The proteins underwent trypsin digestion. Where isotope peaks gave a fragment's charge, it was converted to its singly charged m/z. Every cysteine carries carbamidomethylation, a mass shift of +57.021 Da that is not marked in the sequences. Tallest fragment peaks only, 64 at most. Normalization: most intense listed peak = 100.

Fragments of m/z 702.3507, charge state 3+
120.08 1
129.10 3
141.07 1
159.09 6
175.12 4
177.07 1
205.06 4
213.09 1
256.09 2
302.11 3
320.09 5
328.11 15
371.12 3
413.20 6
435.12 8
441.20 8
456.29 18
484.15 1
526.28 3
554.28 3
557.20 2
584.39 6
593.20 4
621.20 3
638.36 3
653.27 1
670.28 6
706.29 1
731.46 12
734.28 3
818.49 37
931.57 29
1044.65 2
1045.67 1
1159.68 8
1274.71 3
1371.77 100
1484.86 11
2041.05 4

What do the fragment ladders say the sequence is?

The 3+ precursor at m/z 702.3507 corresponds to a neutral mass of 2104.030 Da.

y ladder, starting at 19.018 for water plus a proton, read from the C-terminus:
y1 175.12: +156.10 = R
y? 456.29: +281.17 = an unassigned stretch
y? 584.39: +128.10 = K
y? 731.46: +147.07 = F
y? 818.49: +87.03 = S
y? 931.57: +113.08 = L/I
y? 1044.65: +113.08 = L/I
y? 1159.68: +115.03 = D
y? 1274.71: +115.03 = D
y? 1371.77: +97.06 = P
y? 1484.86: +113.09 = L/I
What remains between the final y ion and the whole peptide (MH+)? 620.18 = an unassigned stretch

b ions in order from the N-terminus, measured from a proton (1.007):
b2 205.06: +204.05 = possibly G + M(+15.99)
b3 320.09: +115.03 = D
b4 435.12: +115.03 = D
b5 621.20: +186.08 = W
b6 734.28: +113.08 = L/I

So far the sequence reads [204.05 Da]DDWLPDDLLSFK[281.17 Da]R, with masses in place of the unread parts. Leu and Ile weigh the same, so both are written L.

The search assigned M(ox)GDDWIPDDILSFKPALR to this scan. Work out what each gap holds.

204.05: M(ox)G, 204.057 by calculation
281.17: PAL, 281.174 by calculation
The peptide's calculated mass is 2104.030 Da.

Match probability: 99%
Fragment matches: 120.08 (imm(F)); 141.07 (b2-CH4SO); 159.09 (imm(W)); 175.12 (y1); 177.07 (a2); 205.06 (b2); 213.09 (internal-PD); 256.09 (b3-CH4SO); 302.11 (internal-DW); 320.09 (b3); 328.11 (internal-PDD); 371.12 (b4-CH4SO); 435.12 (b4); 441.20 (internal-IPDD); 456.29 (y4); 554.28 (internal-PDDIL); 557.20 (b5-CH4SO); 584.39 (y5); 593.20 (a5); 621.20 (b5); 670.28 (b6-CH4SO); 706.29 (a6); 731.46 (y6); 734.28 (b6); 818.49 (y7); 931.57 (y8); 1044.65 (y9); 1159.68 (y10); 1274.71 (y11); 1371.77 (y12); 1484.86 (y13)